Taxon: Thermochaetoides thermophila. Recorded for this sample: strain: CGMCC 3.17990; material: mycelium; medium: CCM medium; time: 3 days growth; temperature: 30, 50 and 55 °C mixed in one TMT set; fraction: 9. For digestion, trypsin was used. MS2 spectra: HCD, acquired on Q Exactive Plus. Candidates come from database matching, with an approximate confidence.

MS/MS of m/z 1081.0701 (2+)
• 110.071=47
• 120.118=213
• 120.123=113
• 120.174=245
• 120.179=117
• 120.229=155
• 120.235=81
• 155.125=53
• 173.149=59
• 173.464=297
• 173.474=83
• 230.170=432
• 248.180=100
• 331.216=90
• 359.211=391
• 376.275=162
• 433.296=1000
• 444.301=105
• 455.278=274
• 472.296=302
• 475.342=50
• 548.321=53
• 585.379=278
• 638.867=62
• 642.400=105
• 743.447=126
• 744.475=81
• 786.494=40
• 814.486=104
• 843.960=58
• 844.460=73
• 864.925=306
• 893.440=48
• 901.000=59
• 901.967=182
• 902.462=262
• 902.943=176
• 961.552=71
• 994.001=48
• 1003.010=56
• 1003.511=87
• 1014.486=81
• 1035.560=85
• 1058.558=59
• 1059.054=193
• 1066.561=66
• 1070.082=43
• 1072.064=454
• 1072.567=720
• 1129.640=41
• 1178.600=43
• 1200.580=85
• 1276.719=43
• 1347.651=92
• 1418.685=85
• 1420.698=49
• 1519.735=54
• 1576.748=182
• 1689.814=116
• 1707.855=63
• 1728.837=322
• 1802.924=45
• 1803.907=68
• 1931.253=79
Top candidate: (+229.16)-EILGTAFSVGC(+57.02)QVDGK(+229.16) + a sodium ion in place of a proton (+21.982 Da) (site open) (prob. 90%)
Labelled peaks: cleaved tag 230.170; a1 331.216; b1 359.211; y1 376.275; y2 433.296; a2 444.301; b2 472.296; b3 585.379; b4 642.400; b5 743.447; a6 786.494; b6 814.486; y15^2+ 901.967; y15^2+ M+1 902.462; b7 961.552; y7 1014.486; precursor-H2O^2+ 1072.064; precursor-H2O^2+ M+1 1072.567; b9-H2O 1129.640; y9 1200.580; y10 1347.651; y11 1418.685; y12 1519.735; y13 1576.748; b14 1728.837; y15 1802.924